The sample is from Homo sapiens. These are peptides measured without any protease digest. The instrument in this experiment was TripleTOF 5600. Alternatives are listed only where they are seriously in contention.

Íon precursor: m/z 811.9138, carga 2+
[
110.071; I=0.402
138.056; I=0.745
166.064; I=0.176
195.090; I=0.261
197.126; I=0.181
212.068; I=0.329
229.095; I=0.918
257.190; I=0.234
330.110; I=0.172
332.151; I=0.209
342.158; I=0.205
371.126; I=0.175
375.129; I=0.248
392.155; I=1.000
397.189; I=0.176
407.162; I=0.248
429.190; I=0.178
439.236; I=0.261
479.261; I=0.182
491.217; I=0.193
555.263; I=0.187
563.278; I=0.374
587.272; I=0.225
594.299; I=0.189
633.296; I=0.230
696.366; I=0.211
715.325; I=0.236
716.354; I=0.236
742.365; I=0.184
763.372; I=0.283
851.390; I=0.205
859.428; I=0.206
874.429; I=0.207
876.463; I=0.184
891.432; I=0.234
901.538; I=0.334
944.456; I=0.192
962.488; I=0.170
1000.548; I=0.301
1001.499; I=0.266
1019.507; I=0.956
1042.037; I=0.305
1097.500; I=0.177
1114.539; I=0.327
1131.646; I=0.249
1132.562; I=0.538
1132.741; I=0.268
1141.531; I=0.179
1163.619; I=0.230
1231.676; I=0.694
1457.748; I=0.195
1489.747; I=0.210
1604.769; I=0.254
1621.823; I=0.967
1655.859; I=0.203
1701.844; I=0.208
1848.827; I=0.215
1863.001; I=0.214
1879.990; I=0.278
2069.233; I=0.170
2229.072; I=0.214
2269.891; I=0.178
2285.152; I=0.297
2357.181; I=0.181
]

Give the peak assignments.
563.278	y5
763.372	y7 +LS
891.432	y8 +Q
962.488	y9 +A
1019.507	y10 +G
1132.562	y11 +L
1231.676	y12 +V
229.095	b2 +NN
392.155	b3 +Y
491.217	b4 +V
696.366	b13++
633.296	y6-NH3
874.429	y8-NH3
944.456	y9-H2O
1001.499	y10-H2O
1114.539	y11-H2O
212.068	b2-NH3
375.129	b3-NH3
587.272	b5-NH3
715.325	b7-NH3
195.090	internal-HG
332.151	internal-HGH
110.071	imm(H)

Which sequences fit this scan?
NNYVLGAQLSHGHVN
Certainty: very high, 99%

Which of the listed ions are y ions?
y5, y7, y8, y9, y10, y11 and y12.

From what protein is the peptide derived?
Adhesion G-protein coupled receptor G5 (ADGRG5, Q8IZF4), residues 152 to 166.

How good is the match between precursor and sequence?
theoretical_mz=811.9053; error=+10.4 ppm.

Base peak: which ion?
The m/z 392.155 peak is b3, meaning the first 3 residues (NNY), charge 1+.